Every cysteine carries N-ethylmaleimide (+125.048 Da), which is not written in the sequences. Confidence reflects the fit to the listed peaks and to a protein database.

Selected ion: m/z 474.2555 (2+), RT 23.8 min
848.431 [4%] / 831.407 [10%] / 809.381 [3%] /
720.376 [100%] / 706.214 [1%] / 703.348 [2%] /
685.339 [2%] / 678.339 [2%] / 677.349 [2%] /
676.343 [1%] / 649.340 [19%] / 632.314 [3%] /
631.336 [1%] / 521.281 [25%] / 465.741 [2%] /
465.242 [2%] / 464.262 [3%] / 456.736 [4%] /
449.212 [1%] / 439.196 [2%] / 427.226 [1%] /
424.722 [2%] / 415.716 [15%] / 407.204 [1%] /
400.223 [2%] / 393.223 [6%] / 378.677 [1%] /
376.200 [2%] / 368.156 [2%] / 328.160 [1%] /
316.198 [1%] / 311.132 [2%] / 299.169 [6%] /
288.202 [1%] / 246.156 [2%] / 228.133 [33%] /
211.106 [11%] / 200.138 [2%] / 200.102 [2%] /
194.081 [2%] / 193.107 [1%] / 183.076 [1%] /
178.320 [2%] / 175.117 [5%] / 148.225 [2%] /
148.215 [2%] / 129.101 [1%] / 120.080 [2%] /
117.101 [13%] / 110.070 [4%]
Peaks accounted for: 175.12 (y1), 246.16 (y2), 393.22 (y3), 464.26 (y4), 521.28 (y5), 649.34 (y6), 720.38 (y7), 848.43 (y8), 424.72 (y8++), 228.13 (b2), 299.17 (b3), 427.23 (b4), 376.20 (y3-NH3), 632.31 (y6-NH3), 703.35 (y7-NH3), 831.41 (y8-NH3), 211.11 (b2-NH3), 685.34 (b7-NH3), 200.14 (a2), 465.74 (p-NH3++), 200.10 (internal QA), 328.16 (internal QAQ), 120.08 (imm(F))
Peptide: VQAQGAFAR, 0.99
Calculated mass: 946.4985 Da
Precursor mass error: -2.1 ppm
Intensity explained: 77%
Measured neutral mass: 946.496 Da
Residues whose order the peaks leave open: none

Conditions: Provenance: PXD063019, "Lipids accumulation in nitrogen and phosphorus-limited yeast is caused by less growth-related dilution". Species listed for the study: Yarrowia lipolytica and Rhodotorula toruloides. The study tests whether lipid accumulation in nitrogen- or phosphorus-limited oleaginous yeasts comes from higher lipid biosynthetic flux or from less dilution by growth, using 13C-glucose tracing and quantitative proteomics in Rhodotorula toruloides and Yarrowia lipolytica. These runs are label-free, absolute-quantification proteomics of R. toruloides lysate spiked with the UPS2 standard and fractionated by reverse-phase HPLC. Sample details: strain: IFO0880; material: cells; method: label-free data-dependent acquisition, Orbitrap Fusion Lumos. Proteolysis: trypsin. Ion dissociation was performed by HCD.